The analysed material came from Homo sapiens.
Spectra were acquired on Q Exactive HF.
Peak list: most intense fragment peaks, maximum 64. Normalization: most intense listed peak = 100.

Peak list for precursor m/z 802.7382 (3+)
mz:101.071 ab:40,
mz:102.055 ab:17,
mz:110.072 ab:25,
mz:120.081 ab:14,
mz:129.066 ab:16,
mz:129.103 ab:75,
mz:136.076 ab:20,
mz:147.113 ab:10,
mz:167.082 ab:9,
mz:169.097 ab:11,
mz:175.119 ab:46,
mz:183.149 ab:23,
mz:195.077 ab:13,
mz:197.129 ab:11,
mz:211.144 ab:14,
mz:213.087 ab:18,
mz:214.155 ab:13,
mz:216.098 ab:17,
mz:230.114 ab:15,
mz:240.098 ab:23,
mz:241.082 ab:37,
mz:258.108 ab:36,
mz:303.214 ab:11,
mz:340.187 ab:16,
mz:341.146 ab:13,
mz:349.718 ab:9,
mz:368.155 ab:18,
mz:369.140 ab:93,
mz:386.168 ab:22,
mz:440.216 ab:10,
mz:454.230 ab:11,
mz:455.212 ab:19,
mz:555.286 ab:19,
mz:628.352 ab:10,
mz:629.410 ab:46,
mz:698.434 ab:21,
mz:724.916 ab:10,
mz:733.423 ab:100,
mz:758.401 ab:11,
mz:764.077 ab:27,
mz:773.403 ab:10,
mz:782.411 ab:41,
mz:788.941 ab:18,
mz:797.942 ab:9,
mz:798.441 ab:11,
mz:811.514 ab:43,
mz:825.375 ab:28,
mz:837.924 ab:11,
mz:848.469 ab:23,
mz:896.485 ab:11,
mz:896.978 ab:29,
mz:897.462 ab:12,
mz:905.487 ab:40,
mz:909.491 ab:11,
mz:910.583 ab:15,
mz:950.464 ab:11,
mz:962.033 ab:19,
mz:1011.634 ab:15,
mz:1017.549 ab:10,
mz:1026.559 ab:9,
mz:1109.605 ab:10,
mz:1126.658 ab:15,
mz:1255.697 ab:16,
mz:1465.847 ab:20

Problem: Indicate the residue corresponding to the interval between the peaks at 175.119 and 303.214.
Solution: The gap comes to 128.095. The residue that fits is lysine (K), residue mass 128.095.

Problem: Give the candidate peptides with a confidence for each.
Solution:
1) QEQINTEPLEDTVLS[Phospho]PTKKR 99%

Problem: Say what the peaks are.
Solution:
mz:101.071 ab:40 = a1+,
mz:102.055 ab:17 = immonium E,
mz:110.072 ab:25 = none,
mz:120.081 ab:14 = none,
mz:129.066 ab:16 = none,
mz:129.103 ab:75 = none,
mz:136.076 ab:20 = none,
mz:147.113 ab:10 = none,
mz:167.082 ab:9 = none,
mz:169.097 ab:11 = none,
mz:175.119 ab:46 = y1+,
mz:183.149 ab:23 = PL-CO internal,
mz:195.077 ab:13 = none,
mz:197.129 ab:11 = none,
mz:211.144 ab:14 = PL internal,
mz:213.087 ab:18 = none,
mz:214.155 ab:13 = none,
mz:216.098 ab:17 = NT internal,
mz:230.114 ab:15 = a2+,
mz:240.098 ab:23 = b2-H2O+,
mz:241.082 ab:37 = b2-NH3+,
mz:258.108 ab:36 = b2+,
mz:303.214 ab:11 = y2+,
mz:340.187 ab:16 = EPL internal,
mz:341.146 ab:13 = none,
mz:349.718 ab:9 = y6-H3PO4++,
mz:368.155 ab:18 = b3-H2O+,
mz:369.140 ab:93 = b3-NH3+,
mz:386.168 ab:22 = b3+,
mz:440.216 ab:10 = none,
mz:454.230 ab:11 = none,
mz:455.212 ab:19 = PLED internal,
mz:555.286 ab:19 = none,
mz:628.352 ab:10 = y11-H3PO4++,
mz:629.410 ab:46 = y5+,
mz:698.434 ab:21 = y6-H3PO4+,
mz:724.916 ab:10 = none,
mz:733.423 ab:100 = y13-H3PO4++,
mz:758.401 ab:11 = none,
mz:764.077 ab:27 = none,
mz:773.403 ab:10 = y13-H2O++,
mz:782.411 ab:41 = y13++,
mz:788.941 ab:18 = none,
mz:797.942 ab:9 = y14-H3PO4++,
mz:798.441 ab:11 = y14-H3PO4++ isotope,
mz:811.514 ab:43 = y7-H3PO4+,
mz:825.375 ab:28 = b7-H2O+,
mz:837.924 ab:11 = y14-H2O++,
mz:848.469 ab:23 = y15-H3PO4++,
mz:896.485 ab:11 = none,
mz:896.978 ab:29 = none,
mz:897.462 ab:12 = y15++,
mz:905.487 ab:40 = y16-H3PO4++,
mz:909.491 ab:11 = y7+,
mz:910.583 ab:15 = y8-H3PO4+,
mz:950.464 ab:11 = none,
mz:962.033 ab:19 = y17-H3PO4++,
mz:1011.634 ab:15 = y9-H3PO4+,
mz:1017.549 ab:10 = none,
mz:1026.559 ab:9 = none,
mz:1109.605 ab:10 = y9+,
mz:1126.658 ab:15 = y10-H3PO4+,
mz:1255.697 ab:16 = y11-H3PO4+,
mz:1465.847 ab:20 = y13-H3PO4+

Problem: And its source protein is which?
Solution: DNA-directed RNA polymerase I subunit RPA34 (POLR1G, O15446), residues 271 to 290.

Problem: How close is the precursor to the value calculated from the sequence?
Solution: The error is +3.7 ppm, given a calculated m/z of 802.7353.

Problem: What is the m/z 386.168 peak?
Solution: What appears at m/z 386.168 is b3+, namely the first 3 residues (QEQ), charge 1+.

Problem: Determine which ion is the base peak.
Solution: For m/z 733.423, the assignment is y13-H3PO4++: the last 13 residues (PLEDTVLSPTKKR), charge 2+ after loss of phosphoric acid.